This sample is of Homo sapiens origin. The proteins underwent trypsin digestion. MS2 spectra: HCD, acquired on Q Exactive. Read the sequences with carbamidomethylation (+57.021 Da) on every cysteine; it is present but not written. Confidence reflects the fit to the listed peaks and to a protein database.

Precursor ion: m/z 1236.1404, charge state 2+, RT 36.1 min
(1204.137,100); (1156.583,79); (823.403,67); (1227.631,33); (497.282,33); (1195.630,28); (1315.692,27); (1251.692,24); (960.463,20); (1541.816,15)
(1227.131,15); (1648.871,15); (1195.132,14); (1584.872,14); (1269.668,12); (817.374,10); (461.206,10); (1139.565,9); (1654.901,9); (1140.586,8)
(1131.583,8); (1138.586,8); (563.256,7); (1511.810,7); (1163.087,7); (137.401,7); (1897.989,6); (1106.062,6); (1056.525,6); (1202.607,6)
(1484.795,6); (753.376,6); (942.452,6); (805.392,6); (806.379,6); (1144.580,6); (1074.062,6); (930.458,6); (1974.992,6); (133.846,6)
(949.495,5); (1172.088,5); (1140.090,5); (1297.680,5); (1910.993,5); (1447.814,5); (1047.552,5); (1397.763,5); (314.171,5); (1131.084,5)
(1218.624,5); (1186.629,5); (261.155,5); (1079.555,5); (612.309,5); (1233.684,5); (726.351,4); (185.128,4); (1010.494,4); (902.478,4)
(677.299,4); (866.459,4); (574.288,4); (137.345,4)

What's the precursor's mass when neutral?
The value is 2470.266 Da, the product of (m/z − 1.00728) and 2.

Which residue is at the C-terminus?
Lysine, i.e. K.

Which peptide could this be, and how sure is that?
AIEM(ox)LGGELGSKIPVHPNDHVNK (near certain)

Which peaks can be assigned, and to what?
b2 at 185.13 | y2 at 261.16 | b3 at 314.17 | b4 at 461.21 | y4 at 497.28 | internal-PNDHV at 563.26 | b5 at 574.29 | y5 at 612.31 | internal-PNDHVN at 677.30 | y6 at 726.35 | b8-CH4SO at 753.38 | y7-H2O at 805.39 | y7-NH3 at 806.38 | b8 at 817.37 | y7 at 823.40 | b9-CH4SO at 866.46 | b9 at 930.46 | y8-H2O at 942.45 | y18++ at 949.50 | y8 at 960.46 | y20-CH4SO++ at 1047.55 | b20++ at 1056.53 | y20++ at 1079.56 | b21++ at 1106.06 | y10-NH3 at 1139.57 | y10 at 1156.58 | b22++ at 1163.09 | b12 at 1202.61 | p-CH4SO++ at 1204.14 | p-H2O++ at 1227.13 | p-NH3++ at 1227.63 | b13-CH4SO at 1251.69 | y11 at 1269.67 | b13-H2O at 1297.68 | b13 at 1315.69 | y12 at 1397.76 | b15-CH4SO at 1447.81 | y13 at 1484.80 | b15 at 1511.81 | y14 at 1541.82 | b16-CH4SO at 1584.87 | b16 at 1648.87 | y15 at 1654.90 | y18 at 1897.99 | b19-CH4SO at 1910.99 | b19 at 1974.99

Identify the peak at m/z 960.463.
The signal at m/z 960.463 corresponds to y8, namely the last 8 residues (HPNDHVNK), charge 1+.

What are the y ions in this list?
y2, y4, y5, y6, y7, y8, y10, y11, y12, y13, y14, y15, y18 and y20.

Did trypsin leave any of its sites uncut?
1 missed, following K12.

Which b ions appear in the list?
b2, b3, b4, b5, b8, b9, b12, b13, b15, b16, b19, b20, b21 and b22.